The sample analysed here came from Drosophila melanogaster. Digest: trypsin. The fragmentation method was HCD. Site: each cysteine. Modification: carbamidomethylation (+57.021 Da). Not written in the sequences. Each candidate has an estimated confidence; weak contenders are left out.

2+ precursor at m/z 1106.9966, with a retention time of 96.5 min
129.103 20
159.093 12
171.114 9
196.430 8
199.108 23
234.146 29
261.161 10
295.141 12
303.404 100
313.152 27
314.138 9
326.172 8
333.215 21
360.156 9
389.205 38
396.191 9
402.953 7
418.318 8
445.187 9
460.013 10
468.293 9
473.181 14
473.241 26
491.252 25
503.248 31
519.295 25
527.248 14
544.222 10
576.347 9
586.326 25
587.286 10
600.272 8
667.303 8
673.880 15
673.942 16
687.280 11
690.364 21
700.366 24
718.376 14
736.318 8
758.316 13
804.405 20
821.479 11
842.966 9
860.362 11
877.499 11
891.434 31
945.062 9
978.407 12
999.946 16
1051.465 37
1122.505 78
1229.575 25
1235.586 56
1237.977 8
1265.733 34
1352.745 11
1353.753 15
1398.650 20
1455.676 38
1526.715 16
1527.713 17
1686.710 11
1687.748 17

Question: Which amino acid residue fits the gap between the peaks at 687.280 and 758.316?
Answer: Observed 71.036, residue mass 71.037, matched to alanine (A).

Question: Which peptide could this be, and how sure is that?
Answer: VDPTNCAGYLACSNGNWVSK 99%

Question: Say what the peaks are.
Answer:
129.103 y1-H2O
159.093 immonium W
234.146 y2
295.141 internal PTN-H2O
313.152 internal PTN
314.138 internal DPT
333.215 y3
473.181 internal PTNC
519.295 y4
527.248 b5
544.222 internal PTNCA
687.280 b6
690.364 y6
758.316 b7
804.405 y7
891.434 y8
978.407 b9
999.946 y18^2+
1051.465 y9
1122.505 y10
1235.586 y11
1398.650 y12
1455.676 y13
1526.715 y14
1527.713 y14 iso1

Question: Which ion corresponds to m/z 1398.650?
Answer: Ion y12 is the peak at m/z 1398.650: the last 12 residues (YLACSNGNWVSK), charge 1+.

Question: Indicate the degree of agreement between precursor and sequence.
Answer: The expected m/z is 1106.9911, making the error +4.9 ppm.

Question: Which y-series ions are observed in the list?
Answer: y2, y3, y4, y6, y7, y8, y9, y10, y11, y12, y13, y14 and y18.

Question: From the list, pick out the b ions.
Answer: b5, b6, b7 and b9.